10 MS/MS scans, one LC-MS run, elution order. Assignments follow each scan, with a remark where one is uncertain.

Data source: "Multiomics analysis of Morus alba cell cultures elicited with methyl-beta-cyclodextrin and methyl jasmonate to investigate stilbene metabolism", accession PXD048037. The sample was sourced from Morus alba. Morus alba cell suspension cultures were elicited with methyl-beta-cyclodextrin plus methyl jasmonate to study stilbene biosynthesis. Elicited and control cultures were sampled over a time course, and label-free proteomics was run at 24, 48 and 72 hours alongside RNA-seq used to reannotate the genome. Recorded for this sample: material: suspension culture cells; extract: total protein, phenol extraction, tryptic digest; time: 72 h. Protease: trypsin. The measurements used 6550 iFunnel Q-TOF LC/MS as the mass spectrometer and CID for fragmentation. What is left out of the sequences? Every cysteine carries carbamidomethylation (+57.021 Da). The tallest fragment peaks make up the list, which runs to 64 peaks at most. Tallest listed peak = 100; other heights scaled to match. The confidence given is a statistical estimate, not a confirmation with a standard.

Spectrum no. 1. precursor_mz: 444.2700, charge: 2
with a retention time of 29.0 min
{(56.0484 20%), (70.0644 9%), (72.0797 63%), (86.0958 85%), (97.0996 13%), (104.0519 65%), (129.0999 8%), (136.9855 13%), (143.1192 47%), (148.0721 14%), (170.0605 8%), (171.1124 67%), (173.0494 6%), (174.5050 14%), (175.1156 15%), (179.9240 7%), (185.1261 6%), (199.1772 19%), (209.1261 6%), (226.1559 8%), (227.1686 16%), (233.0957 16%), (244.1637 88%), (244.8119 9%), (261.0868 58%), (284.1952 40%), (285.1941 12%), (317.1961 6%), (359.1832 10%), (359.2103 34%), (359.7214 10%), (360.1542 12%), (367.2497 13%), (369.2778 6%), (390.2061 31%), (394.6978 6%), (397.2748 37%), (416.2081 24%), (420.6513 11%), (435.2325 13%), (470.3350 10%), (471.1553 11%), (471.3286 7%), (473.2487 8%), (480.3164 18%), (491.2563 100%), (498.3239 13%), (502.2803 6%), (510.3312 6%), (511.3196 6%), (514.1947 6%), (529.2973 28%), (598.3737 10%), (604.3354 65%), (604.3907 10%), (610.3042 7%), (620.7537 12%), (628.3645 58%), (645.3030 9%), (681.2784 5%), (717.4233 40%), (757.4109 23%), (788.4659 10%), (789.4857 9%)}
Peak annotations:
72.0797: imm(V)
86.0958: imm(L/I)
143.1192: a2
171.1124: b2
175.1156: y1
185.1261: internal-AI
284.1952: b3
359.2103: y7++
390.2061: y4
397.2748: b4
473.2487: y5-H2O
480.3164: b5-H2O
491.2563: y5
498.3239: b5
604.3354: y6
717.4233: y7
788.4659: y8
Candidate sequences: {"VAIITGASR": "99%"}
Modifications: none
Monoisotopic mass: 886.5236 Da
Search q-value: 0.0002
Further peaks fit a co-eluting peptide: MEVIGDPK, 2+, precursor 444.73. Ions: y2 244.1637, b2 261.0868, b3 360.1542, y4 416.2081, y5 529.2973, y6 628.3645

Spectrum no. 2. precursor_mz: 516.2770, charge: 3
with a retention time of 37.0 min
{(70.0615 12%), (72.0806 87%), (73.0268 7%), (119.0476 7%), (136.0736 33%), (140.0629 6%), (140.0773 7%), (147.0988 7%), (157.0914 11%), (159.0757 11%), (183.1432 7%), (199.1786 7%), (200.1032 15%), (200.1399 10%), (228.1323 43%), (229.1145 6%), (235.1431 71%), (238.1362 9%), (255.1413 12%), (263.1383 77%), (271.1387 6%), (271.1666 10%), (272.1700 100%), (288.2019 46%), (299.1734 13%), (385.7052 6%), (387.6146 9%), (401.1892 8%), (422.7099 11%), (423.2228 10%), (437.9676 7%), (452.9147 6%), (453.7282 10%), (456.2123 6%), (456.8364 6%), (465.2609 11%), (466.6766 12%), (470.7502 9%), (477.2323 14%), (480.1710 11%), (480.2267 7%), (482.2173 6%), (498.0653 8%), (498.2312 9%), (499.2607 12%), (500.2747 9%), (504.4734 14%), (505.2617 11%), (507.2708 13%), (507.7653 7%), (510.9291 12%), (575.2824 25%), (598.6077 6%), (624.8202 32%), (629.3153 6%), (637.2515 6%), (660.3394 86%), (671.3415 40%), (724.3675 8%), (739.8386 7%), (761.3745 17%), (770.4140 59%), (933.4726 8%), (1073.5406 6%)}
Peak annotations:
72.0806: imm(V)
200.1399: a2
228.1323: b2
299.1734: b3
453.7282: y7++
575.2824: y10++
624.8202: y11++
660.3394: y12++
724.3675: y13++
Candidate sequences: {"VQAVGVSPDRFESR": "90%"}
Modifications: none
Monoisotopic mass: 1545.7900 Da
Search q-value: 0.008

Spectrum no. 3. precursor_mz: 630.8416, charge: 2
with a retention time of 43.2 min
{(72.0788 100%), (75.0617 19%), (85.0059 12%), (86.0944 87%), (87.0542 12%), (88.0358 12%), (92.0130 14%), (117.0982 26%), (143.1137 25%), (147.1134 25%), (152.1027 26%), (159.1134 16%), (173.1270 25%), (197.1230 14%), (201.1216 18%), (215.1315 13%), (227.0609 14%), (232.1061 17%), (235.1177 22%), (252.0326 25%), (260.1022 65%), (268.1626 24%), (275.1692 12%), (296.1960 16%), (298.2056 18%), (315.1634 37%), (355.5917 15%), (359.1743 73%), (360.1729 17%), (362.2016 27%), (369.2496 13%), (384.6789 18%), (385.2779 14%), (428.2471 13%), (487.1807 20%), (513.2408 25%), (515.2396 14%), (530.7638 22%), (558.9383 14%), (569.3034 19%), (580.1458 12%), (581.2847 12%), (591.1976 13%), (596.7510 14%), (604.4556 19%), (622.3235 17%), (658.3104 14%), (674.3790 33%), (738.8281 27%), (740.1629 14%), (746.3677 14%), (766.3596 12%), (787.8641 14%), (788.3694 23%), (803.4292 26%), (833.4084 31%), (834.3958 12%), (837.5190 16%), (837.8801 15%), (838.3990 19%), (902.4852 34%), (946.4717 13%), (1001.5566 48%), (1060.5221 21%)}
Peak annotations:
72.0788: imm(V)
86.0944: imm(L/I)
147.1134: y1
232.1061: a2
260.1022: b2
275.1692: y2
359.1743: b3
362.2016: y3
622.3235: p-NH3++
658.3104: b6
674.3790: y6
803.4292: y7
902.4852: y8
1001.5566: y9
Candidate sequences: {"VCVVEALQSQK": "90%"}
Modifications: only the fixed ones
Monoisotopic mass: 1259.6544 Da
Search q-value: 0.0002

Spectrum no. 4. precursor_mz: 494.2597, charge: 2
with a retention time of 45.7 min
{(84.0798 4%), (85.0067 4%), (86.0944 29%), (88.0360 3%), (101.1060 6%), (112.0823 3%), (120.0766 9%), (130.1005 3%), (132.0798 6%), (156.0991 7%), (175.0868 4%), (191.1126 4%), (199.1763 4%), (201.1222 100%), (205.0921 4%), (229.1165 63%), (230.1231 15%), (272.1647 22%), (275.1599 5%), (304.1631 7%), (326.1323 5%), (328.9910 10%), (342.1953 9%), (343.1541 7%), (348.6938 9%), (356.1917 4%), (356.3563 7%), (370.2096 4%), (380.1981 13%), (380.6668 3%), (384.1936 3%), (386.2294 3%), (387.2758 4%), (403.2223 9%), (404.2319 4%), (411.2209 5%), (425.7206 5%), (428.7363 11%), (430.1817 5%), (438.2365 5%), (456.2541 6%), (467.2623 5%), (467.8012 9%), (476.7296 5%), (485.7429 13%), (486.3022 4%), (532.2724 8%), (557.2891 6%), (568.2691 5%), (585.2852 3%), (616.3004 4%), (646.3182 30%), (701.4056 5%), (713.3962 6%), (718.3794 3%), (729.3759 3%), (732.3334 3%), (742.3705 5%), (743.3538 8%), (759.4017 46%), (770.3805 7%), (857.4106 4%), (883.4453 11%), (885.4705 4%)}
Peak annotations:
86.0944: imm(L/I)
201.1222: a2
229.1165: b2
304.1631: y2
380.1981: y6++
403.2223: y3
438.2365: b4-H2O
456.2541: b4
485.7429: p-NH3++
532.2724: y4
557.2891: a5
568.2691: b5-NH3
585.2852: b5
646.3182: y5
742.3705: y6-NH3
759.4017: y6
Candidate sequences: {"DLLNEVER": "99%"}
Modifications: none
Monoisotopic mass: 986.5033 Da
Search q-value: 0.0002

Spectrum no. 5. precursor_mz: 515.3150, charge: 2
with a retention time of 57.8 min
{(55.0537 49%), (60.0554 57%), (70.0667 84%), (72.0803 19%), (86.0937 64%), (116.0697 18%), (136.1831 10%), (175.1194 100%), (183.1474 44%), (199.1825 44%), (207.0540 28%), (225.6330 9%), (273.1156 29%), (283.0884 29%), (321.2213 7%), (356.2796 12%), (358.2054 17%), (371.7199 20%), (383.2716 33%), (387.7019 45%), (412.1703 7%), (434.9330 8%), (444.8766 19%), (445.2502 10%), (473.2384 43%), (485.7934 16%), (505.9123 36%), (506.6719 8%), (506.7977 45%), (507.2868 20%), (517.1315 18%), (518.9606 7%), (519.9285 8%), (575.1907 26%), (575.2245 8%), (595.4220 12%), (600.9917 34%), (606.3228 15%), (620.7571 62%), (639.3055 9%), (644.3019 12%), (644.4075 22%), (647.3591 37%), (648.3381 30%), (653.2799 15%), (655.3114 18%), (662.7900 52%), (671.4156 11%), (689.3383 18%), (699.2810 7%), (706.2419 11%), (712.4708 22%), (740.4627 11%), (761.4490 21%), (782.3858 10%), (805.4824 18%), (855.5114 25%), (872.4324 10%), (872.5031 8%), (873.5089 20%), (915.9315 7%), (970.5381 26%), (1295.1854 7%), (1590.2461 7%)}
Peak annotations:
70.0667: imm(P)
86.0937: imm(L/I)
175.1194: y1
273.1156: y2-NH3
371.7199: y6-H2O++
383.2716: b3
473.2384: internal-PLFD
506.7977: p-NH3++
647.3591: y5
855.5114: b7
873.5089: y7
Candidate sequences: {"RLIPLFDR": "65%"}

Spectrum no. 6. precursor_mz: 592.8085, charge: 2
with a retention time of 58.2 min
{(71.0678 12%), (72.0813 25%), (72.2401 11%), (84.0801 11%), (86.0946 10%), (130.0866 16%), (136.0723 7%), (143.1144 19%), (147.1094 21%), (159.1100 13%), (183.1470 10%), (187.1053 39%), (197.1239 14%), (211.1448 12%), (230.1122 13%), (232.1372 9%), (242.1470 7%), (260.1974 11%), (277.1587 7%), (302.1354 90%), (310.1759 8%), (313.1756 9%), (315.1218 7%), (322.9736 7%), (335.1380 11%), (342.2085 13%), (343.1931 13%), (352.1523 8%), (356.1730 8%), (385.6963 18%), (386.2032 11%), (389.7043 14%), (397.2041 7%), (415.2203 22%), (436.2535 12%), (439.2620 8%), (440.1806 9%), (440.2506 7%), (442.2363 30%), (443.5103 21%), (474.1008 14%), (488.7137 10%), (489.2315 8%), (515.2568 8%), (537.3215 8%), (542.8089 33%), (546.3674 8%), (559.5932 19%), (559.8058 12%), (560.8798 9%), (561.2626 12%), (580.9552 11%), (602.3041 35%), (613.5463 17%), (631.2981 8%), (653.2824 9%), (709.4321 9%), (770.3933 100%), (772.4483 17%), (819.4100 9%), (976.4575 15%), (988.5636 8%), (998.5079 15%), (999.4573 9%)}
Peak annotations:
72.0813: imm(V)
86.0946: imm(L/I)
159.1100: a2
183.1470: internal-LP-CO
187.1053: b2
211.1448: internal-LP
232.1372: y2
302.1354: b3
385.6963: y7++
397.2041: b4-H2O
415.2203: b4
442.2363: y8++
602.3041: y5
770.3933: y7
998.5079: y9
Candidate sequences: {"SVDLPAPWSGR": "99%"}
Modifications: none
Monoisotopic mass: 1183.5986 Da
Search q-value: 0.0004

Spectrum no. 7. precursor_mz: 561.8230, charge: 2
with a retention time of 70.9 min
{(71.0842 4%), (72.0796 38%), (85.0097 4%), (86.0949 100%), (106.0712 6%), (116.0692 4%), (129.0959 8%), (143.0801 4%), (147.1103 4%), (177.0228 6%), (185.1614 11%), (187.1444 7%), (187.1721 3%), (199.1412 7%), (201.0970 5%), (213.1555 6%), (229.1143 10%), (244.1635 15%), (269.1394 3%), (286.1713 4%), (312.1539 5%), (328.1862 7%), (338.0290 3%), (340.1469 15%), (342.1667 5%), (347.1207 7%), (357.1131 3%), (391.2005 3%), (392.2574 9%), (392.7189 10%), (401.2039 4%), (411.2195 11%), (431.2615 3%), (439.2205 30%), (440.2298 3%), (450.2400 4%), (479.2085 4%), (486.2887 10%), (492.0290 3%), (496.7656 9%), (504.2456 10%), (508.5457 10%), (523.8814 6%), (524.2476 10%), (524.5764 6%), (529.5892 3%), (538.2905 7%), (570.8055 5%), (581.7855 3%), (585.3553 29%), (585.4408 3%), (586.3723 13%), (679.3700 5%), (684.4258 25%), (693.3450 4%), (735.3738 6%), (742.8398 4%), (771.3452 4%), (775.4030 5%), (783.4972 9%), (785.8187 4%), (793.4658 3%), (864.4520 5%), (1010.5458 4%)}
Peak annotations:
72.0796: imm(V)
86.0949: imm(L/I)
147.1103: y1
199.1412: internal-VV
244.1635: y2
312.1539: a3
328.1862: internal-DIV
340.1469: b3
392.2574: y7++
411.2195: a4
439.2205: b4
486.2887: y4
538.2905: b5
585.3553: y5
684.4258: y6
783.4972: y7
Candidate sequences: {"(-17.03)-QDIVVVEIPK": "99%"}
Modifications: cyclisation to pyroglutamate on the N-terminus
Monoisotopic mass: 1121.6332 Da
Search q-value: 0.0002

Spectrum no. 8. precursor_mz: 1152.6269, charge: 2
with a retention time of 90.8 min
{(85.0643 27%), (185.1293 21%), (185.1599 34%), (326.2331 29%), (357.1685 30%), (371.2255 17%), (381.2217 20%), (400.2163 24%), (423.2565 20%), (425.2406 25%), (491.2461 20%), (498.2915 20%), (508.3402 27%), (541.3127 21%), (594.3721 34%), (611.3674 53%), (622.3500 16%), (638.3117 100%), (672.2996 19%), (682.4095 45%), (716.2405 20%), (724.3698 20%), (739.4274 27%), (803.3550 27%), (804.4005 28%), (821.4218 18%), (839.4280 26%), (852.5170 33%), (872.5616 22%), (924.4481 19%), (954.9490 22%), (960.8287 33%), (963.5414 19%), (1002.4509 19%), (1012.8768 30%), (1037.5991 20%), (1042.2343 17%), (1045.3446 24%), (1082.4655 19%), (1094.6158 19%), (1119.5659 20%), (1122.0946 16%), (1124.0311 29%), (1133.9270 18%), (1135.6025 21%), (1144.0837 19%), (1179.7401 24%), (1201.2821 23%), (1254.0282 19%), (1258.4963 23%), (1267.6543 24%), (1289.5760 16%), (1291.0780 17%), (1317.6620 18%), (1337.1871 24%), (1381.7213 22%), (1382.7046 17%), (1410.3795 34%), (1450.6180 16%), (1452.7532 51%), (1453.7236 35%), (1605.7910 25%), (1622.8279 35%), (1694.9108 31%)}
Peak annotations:
491.2461: y4
611.3674: b6
638.3117: y5
682.4095: b7
739.4274: b8
852.5170: b9
1037.5991: b11
1094.6158: b12
1267.6543: y12
1452.7532: y14
1605.7910: y16-NH3
1622.8279: y16
Candidate sequences: {"LVIADVAGLANGTGTLTVFTNEK": "90%"}
Modifications: none
Monoisotopic mass: 2303.2373 Da
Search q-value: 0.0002

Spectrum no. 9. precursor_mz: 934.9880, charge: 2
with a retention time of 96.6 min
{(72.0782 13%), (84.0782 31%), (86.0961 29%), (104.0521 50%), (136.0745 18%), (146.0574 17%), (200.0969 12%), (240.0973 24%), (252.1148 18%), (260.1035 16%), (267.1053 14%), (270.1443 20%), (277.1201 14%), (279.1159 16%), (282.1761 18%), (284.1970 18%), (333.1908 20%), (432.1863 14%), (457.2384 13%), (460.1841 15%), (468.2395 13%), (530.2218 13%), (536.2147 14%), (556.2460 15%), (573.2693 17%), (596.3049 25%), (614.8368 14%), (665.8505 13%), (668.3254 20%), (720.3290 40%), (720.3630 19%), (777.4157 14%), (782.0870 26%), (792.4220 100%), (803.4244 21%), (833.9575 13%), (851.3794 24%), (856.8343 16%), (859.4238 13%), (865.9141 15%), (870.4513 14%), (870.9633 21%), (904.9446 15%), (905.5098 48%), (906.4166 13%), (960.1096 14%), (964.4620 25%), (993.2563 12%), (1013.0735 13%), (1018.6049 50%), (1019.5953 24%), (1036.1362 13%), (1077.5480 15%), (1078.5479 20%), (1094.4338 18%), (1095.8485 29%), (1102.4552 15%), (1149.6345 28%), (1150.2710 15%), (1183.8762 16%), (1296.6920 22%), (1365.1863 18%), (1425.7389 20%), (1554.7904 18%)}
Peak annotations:
72.0782: imm(V)
86.0961: imm(L/I)
104.0521: imm(M)
277.1201: internal-EF
279.1159: internal-FM
460.1841: internal-AMQE
468.2395: y4
536.2147: internal-MQEF
556.2460: b5-NH3
573.2693: b5
596.3049: y6
720.3290: b6
777.4157: y14++
792.4220: y8
851.3794: b7
905.5098: y9
964.4620: b8
1018.6049: y10
1077.5480: b9
1078.5479: b9 iso1
1149.6345: y11
1296.6920: y12
1425.7389: y13
Candidate sequences: {"LAMQEFMILPVGASSFK": "99%"}
Modifications: none
Monoisotopic mass: 1867.9576 Da
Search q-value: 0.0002

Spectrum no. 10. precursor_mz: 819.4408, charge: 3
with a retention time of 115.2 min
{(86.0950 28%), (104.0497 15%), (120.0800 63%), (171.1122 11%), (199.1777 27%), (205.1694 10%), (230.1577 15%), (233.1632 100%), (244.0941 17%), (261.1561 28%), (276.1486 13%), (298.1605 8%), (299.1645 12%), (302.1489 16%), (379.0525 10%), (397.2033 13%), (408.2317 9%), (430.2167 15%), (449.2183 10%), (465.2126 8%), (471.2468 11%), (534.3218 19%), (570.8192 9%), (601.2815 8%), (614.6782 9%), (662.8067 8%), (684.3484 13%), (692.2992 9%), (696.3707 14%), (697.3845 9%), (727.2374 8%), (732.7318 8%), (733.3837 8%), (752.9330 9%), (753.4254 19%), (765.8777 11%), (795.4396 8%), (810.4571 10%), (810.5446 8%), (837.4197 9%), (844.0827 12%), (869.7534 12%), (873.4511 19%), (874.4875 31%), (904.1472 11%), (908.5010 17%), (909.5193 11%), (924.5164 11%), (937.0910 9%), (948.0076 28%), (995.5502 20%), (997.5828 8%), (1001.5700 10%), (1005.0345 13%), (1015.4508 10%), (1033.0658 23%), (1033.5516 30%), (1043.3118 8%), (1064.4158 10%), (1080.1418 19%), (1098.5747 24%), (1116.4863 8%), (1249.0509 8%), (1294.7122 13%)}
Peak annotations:
86.0950: imm(L/I)
120.0800: imm(F)
171.1122: internal-GL
233.1632: a2
244.0941: internal-EN
261.1561: b2
449.2183: b4
696.3707: y6
752.9330: y14++
795.4396: y7
874.4875: y16++
948.0076: y17++
995.5502: y9
1033.0658: y19++
1098.5747: y20++
1294.7122: y12
Candidate sequences: {"FIMGLFENPLADLSLVNQLGHK": "90%"}
Modifications: none
Monoisotopic mass: 2455.2934 Da
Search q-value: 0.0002